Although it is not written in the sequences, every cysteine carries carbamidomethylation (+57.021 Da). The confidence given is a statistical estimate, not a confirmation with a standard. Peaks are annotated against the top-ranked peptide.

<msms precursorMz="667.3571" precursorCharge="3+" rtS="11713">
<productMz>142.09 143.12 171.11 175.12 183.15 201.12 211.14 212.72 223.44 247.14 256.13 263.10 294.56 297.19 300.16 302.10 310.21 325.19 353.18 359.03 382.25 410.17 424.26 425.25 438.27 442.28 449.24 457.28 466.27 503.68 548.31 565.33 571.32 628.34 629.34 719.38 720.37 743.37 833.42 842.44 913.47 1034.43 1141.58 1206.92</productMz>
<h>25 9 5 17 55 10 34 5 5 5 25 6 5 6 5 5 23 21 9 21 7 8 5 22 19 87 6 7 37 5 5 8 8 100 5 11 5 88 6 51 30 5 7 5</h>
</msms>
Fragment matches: [(175.12, "y1 +R"), (442.28, "y4 +PLG"), (571.32, "y5 +E"), (628.34, "y6 +G"), (743.37, "y7 +D"), (842.44, "y8 +V"), (913.47, "y9 +A"), (1141.58, "y11 +DI"), (142.09, "b1 +(ac)-V"), (256.13, "b2 +N"), (353.18, "b3 +P"), (466.27, "b4 +I"), (565.33, "b5 +V"), (425.25, "y4-17"), (449.24, "b4-17"), (548.31, "b5-17"), (325.19, "a3"), (438.27, "a4"), (143.12, "internal AV-28"), (171.11, "internal AV"), (183.15, "internal PI-28"), (211.14, "internal PI"), (247.14, "internal VF"), (263.10, "internal FD"), (300.16, "internal DIA"), (302.10, "internal DGE"), (310.21, "internal PIV"), (410.17, "internal FFD"), (424.26, "internal NPIV"), (457.28, "internal PIVF"), (719.38, "internal PIVFFD")]
Top candidate: (ac)-VNPIVFFDIAVDGEPLGR
Assignment confidence: 99%
Monoisotopic mass: 1999.0415 Da; Explained intensity: 89%; Backbone bonds with an ion: 13 of 17; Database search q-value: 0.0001; Measured neutral mass: 1999.049 Da; Order not fixed by the main ion series: D8-I9, P15-G17

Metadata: The sample was taken from Felis catus. Experimental condition: material: brain tissue; health: healthy. The protease here was trypsin. Recorded with HCD fragmentation (instrument: Q Exactive HF).